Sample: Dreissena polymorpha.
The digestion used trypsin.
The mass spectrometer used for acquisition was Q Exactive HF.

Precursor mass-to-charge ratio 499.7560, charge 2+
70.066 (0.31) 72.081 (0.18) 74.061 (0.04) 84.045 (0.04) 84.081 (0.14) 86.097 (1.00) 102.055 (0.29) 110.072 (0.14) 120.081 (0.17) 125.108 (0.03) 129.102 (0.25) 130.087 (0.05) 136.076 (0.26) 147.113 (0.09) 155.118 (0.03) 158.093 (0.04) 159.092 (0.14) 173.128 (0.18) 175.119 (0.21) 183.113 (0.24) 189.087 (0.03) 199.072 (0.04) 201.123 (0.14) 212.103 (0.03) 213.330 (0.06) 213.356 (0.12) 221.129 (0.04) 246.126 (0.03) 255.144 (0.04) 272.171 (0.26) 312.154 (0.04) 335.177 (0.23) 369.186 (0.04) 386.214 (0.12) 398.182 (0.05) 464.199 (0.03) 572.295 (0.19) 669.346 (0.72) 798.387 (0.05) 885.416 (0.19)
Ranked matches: {"LSEPWNPR": "firm"}
Modifications: none
Chemical formula: C45H67N13O13
Theoretical neutral mass: 997.4981 Da
Error: -0.7 ppm
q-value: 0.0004
Organism: Dreissena polymorpha
Neutral mass: 997.497 Da
Order taken from the database: none
Fragment ions:
70.066 (0.31)[immonium P] 72.081 (0.18)[unknown] 74.061 (0.04)[unknown] 84.045 (0.04)[immonium E-H2O] 84.081 (0.14)[unknown] 86.097 (1.00)[immonium L/I] 102.055 (0.29)[immonium E] 110.072 (0.14)[unknown] 120.081 (0.17)[unknown] 125.108 (0.03)[unknown] 129.102 (0.25)[unknown] 130.087 (0.05)[unknown] 136.076 (0.26)[unknown] 147.113 (0.09)[unknown] 155.118 (0.03)[unknown] 158.093 (0.04)[y1-NH3] 159.092 (0.14)[immonium W] 173.128 (0.18)[a2] 175.119 (0.21)[y1] 183.113 (0.24)[b2-H2O] 189.087 (0.03)[unknown] 199.072 (0.04)[unknown] 201.123 (0.14)[b2] 212.103 (0.03)[internal-NP] 213.330 (0.06)[unknown] 213.356 (0.12)[unknown] 221.129 (0.04)[unknown] 246.126 (0.03)[unknown] 255.144 (0.04)[y2-NH3] 272.171 (0.26)[y2] 312.154 (0.04)[b3-H2O] 335.177 (0.23)[y5(2+)] 369.186 (0.04)[y3-NH3] 386.214 (0.12)[y3] 398.182 (0.05)[internal-PWN] 464.199 (0.03)[unknown] 572.295 (0.19)[y4] 669.346 (0.72)[y5] 798.387 (0.05)[y6] 885.416 (0.19)[y7]